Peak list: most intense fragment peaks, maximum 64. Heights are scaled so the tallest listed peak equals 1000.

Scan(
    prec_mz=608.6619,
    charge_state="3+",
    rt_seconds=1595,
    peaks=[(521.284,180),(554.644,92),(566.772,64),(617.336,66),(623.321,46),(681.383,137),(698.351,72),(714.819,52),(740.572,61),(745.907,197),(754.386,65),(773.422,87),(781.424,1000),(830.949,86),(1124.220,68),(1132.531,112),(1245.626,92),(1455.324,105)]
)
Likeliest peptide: YVAEKYRSQGPDLLGK
Confidence in the match: highly likely
Modifications: none
Calculated mass: 1822.9577 Da
Error: +3.4 ppm
Explained intensity: 64%
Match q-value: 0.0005
Protein match: Glutathione S-transferase F9 (GSTF9, O80852)
Protein positions: 72-87
Observed mass: 1822.964 Da
Residues the ladder does not order: Y1-V2, R7-K16
Matched peaks:
- y14+++, 521.284
- y11++, 617.336
- y12++, 681.383
- y13++, 745.907
- b6, 754.386
- y14++, 781.424

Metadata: The sample under study is from Arabidopsis thaliana. Sample details: strain: Col-0; time: 2.5 weeks growth; medium: soil, 16 hour photoperiod. The protease here was trypsin. What were the spectra measured on? Q Exactive.